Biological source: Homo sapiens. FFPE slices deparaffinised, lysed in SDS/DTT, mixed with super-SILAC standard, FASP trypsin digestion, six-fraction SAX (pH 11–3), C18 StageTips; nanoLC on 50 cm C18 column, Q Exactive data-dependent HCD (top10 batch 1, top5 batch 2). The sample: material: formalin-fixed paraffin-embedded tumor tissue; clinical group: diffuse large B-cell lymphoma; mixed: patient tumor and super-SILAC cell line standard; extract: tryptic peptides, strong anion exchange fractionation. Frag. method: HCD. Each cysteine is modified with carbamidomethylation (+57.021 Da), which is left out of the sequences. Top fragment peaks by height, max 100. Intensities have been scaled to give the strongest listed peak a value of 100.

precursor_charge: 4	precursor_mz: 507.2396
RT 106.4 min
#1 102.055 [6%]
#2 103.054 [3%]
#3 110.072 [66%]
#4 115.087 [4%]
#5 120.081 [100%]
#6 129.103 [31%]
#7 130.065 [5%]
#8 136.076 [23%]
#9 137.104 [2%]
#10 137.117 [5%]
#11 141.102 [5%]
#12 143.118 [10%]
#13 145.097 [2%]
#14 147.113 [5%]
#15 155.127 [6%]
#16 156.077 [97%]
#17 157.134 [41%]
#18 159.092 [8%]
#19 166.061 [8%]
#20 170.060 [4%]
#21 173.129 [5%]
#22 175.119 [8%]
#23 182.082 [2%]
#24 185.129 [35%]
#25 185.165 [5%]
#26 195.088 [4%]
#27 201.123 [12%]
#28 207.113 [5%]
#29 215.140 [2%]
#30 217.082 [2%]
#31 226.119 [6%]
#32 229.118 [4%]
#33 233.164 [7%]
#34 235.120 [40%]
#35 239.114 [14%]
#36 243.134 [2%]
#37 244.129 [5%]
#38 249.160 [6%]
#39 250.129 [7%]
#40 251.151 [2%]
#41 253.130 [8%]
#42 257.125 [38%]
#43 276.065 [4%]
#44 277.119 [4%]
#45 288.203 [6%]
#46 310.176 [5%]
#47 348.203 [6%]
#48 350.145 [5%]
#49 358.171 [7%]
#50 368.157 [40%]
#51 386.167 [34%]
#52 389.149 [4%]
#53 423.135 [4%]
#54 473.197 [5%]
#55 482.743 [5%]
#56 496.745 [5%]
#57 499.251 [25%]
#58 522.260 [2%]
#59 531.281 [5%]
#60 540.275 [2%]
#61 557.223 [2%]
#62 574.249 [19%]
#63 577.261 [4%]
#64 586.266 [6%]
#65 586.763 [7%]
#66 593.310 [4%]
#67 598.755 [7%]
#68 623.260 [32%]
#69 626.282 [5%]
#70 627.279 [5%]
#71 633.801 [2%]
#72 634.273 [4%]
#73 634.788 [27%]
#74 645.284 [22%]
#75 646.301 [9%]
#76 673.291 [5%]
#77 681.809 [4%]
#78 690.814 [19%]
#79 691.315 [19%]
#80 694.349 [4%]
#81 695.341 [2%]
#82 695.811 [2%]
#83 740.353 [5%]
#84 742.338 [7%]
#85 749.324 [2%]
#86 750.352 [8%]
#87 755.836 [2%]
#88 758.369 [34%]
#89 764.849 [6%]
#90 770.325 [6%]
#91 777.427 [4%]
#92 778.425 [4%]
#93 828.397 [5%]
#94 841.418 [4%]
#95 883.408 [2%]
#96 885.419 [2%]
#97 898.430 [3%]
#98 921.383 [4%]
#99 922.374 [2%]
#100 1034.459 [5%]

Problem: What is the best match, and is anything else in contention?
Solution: {"LATDKNDPHLCDFIETH": "99%"}

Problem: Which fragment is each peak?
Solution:
* 156.077 = y1
* 257.125 = y2
* 386.167 = y3
* 499.251 = y4
* 250.129 = y4 2+
* 921.383 = y7
* 1034.459 = y8
* 586.266 = y9 2+
* 634.788 = y10 2+
* 749.324 = y12 2+
* 185.129 = b2
* 758.369 = b7
* 496.745 = b9 2+
* 690.814 = b12 2+
* 885.419 = b15 2+
* 239.114 = y2-H2O
* 368.157 = y3-H2O
* 577.261 = y9-H2O 2+
* 740.353 = b7-H2O
* 681.809 = b12-H2O 2+
* 755.836 = b13-NH3 2+
* 157.134 = a2
* 215.140 = int. IE-CO
* 217.082 = int. TD
* 235.120 = int. PH
* 243.134 = int. IE
* 244.129 = int. DK
* 251.151 = int. HL
* 276.065 = int. CD
* 348.203 = int. PHL
* 350.145 = int. DPH
* 358.171 = int. DKN
* 389.149 = int. LCD
* 423.135 = int. CDF
* 473.197 = int. DKND
* 623.260 = int. PHLCD
* 770.325 = int. PHLCDF
* 102.055 = imm E
* 110.072 = imm H
* 120.081 = imm F
* 586.763 = y9 2+ isotope
* 691.315 = b12 2+ isotope

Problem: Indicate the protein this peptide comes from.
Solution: Ferritin heavy chain (FTH1, P02794), residues 121 to 137.

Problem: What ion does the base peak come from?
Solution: m/z 120.081 is labelled imm F, which refers to the immonium ion of phenylalanine.